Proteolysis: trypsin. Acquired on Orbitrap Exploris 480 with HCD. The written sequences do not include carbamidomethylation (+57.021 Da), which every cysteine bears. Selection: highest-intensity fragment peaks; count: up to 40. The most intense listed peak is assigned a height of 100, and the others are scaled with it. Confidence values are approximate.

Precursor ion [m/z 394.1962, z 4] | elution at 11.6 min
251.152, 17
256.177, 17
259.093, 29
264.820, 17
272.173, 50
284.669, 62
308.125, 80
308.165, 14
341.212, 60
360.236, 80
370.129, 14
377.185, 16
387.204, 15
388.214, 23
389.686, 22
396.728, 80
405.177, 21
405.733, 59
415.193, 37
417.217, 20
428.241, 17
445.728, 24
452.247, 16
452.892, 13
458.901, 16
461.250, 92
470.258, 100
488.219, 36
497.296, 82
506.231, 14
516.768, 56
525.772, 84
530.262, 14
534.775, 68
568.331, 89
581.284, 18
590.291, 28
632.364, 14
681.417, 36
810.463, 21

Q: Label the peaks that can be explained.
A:
360.236 → y3 +GKR
497.296 → y4 +H
568.331 → y5 +A
284.669 → y5++
681.417 → y6 +L
341.212 → y6++
810.463 → y7 +E
405.733 → y7++
470.258 → y8++ +E
534.775 → y9++ +E
308.125 → b3 +YGS
405.177 → b4 +P
506.231 → b5 +T
396.728 → y7-H2O++
461.250 → y8-H2O++
525.772 → y9-H2O++
488.219 → b5-H2O
377.185 → a4
259.093 → int(EE)

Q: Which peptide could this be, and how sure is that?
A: YGSPTEEELAHGKR - 0.99

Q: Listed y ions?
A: y3, y4, y5, y6, y7, y8 and y9.